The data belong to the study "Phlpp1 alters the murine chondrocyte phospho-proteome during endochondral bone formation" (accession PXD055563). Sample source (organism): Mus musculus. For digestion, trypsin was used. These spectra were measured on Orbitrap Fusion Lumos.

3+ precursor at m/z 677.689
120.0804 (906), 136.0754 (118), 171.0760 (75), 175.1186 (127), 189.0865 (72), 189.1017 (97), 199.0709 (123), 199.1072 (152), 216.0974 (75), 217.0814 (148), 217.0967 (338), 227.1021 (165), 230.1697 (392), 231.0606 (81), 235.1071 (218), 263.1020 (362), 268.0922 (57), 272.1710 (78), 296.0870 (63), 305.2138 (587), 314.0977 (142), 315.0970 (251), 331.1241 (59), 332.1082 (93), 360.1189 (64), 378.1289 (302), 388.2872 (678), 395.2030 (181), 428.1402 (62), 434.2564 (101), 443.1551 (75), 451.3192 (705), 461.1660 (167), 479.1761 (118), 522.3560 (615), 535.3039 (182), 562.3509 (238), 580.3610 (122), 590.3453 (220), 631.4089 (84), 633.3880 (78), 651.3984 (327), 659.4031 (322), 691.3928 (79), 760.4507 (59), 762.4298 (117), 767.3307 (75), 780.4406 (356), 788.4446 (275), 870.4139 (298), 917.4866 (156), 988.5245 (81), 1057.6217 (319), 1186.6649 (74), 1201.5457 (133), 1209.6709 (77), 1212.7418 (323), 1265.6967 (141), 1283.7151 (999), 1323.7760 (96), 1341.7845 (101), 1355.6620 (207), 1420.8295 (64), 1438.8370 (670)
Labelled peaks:
* 451.3192 = y1
* 522.3560 = y2
* 651.3984 = y3
* 780.4406 = y4
* 1212.7418 = y5
* 1341.7845 = y6
* 1438.8370 = y7
* 263.1020 = b2
* 378.1289 = b3
* 479.1761 = b4
* 633.3880 = y3-H2O
* 762.4298 = y4-H2O
* 1323.7760 = y6-H2O
* 1420.8295 = y7-H2O
* 360.1189 = b3-H2O
* 461.1660 = b4-H2O
* 235.1071 = a2
* 314.0977 = internal DDT-H2O
* 331.1241 = internal DTN
* 332.1082 = internal DDT
* 659.4031 = internal PEK[+304.2071]
* 691.3928 = internal EK[+304.2071]E
* 788.4446 = internal PEK[+304.2071]E
* 917.4866 = internal PEK[+304.2071]EE
* 988.5245 = internal PEK[+304.2071]EEA
* 120.0804 = F immonium
* 305.2138 = whole tag
Leading candidate: FDDTNPEK[+304.2071]EEAK[+304.2071]
ID confidence: near certain, 99%
Mods: a TMTpro tag on K8 and a TMTpro tag on K12; Chemical formula: C76[13C]14H141N17[15N]4O31; Theoretical neutral mass: 2030.0453 Da; Cleavages seen: 10 of 11; Source protein: Glutamine--tRNA ligase (Qars1, Q8BML9); Organism: Mus musculus; Order not shown by the fragments: F1-D2